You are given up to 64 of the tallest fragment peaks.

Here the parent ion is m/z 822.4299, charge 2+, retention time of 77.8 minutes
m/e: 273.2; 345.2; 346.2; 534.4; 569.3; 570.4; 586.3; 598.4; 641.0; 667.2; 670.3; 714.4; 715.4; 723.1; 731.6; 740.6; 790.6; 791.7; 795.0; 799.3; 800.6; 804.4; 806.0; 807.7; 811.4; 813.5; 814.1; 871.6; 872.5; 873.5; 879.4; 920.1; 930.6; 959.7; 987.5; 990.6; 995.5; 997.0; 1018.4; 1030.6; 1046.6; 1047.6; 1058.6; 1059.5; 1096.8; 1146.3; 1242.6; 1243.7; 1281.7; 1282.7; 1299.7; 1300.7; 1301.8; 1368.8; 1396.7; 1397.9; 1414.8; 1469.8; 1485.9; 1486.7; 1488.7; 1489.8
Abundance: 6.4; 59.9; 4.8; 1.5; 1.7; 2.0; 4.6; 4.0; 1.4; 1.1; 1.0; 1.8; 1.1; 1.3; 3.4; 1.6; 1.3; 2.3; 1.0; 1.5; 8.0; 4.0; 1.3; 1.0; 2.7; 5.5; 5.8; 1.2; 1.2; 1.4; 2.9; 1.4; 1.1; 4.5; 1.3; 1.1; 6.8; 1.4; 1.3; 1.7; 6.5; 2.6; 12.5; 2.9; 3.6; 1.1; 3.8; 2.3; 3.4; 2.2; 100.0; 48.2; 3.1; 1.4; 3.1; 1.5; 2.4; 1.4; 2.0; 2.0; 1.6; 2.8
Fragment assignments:
586.3  y6
1046.6  y12
1242.6  y14 +PV
1299.7  y15 +G
598.4  b4
987.5  b9
1058.6  b10 +A
1469.8  b15
811.4  b7-18
570.4  a4
345.2  b1 or y3
813.5  precursor-18^2
1047.6  y12 iso1
1059.5  b10 iso1
1243.7  y14 iso1
1300.7  y15 iso1
Proposed sequence: (tmt)-N(deam)GPVSSGTGAPGSLGR (good, 95%)
Modifications: a TMT 6/10/11-plex tag on the N-terminus and deamidation on N1 | Elemental formula: C65[13C]4H115N20[15N]O25 | Precursor error: -1.5 ppm | Matched intensity: 70% | Species: Homo sapiens | Neutral mass: 1642.845 Da | Residues whose order the peaks leave open: P3-V4, S5-G9, P11-G15

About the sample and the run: Biological source: Homo sapiens. The protein sample was treated with trypsin for digestion. Fragment spectra were generated by CID and measured on Orbitrap Fusion. Low-resolution MS/MS; allow 0.5 m/z on fragment masses.